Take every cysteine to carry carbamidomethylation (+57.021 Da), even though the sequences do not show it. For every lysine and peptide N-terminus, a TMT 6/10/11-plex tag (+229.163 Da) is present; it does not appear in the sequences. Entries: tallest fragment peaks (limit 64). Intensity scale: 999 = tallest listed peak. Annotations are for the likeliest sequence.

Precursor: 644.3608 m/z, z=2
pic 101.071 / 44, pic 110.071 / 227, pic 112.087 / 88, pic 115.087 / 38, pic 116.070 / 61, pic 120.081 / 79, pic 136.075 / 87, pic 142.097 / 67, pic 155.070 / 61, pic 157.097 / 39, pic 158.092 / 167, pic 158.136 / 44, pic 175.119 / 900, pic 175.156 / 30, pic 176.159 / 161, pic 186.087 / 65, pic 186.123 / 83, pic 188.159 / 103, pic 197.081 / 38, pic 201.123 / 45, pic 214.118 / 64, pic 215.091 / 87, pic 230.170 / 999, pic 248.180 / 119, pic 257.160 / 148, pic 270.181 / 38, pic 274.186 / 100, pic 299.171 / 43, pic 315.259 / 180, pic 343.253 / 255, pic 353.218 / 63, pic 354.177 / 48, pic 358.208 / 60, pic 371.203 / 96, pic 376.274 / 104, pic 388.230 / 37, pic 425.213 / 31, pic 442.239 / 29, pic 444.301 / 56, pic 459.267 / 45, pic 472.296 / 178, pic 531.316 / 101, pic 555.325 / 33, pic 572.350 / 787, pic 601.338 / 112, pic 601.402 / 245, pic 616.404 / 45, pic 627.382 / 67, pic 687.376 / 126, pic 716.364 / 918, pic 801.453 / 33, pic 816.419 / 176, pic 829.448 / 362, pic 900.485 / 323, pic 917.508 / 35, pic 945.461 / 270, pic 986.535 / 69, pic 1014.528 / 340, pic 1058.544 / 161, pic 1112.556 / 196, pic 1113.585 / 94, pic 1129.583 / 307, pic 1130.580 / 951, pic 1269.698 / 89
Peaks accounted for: immonium R-NH3 112.087, y1-NH3 158.092, y1 175.119, internal AN 186.087, internal NV-CO 186.123, internal NV 214.118, cleaved tag 230.170, y2-NH3 257.160, y2 274.186, internal LAN 299.171, a1 315.259, b1 343.253, y3-NH3 371.203, y3 388.230, y4-NH3 442.239, a2 444.301, y4 459.267, b2 472.296, y5-NH3 555.325, y5 572.350, b3 601.338, y6 687.376, b4 716.364, a5 801.453, y7 816.419, b5 829.448, b6 900.485, y8 945.461, a7 986.535, b7 1014.528, b8 1113.585
Candidates:
- LEEDLANVR (0.99)
Mods: only the fixed ones
Monoisotopic mass: 1286.7033 Da
Error: +2.9 ppm
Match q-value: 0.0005
Source protein: Uncharacterized protein (NEMVEDRAFT_v1g247373, A7STU3)
Position in protein: 939-947
Protein's organism: Nematostella vectensis
Precursor neutral mass: 1286.707 Da
Order taken from the database: none

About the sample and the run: Biological source: Nematostella vectensis. Digestion of the proteins employed trypsin. Acquired on Q Exactive.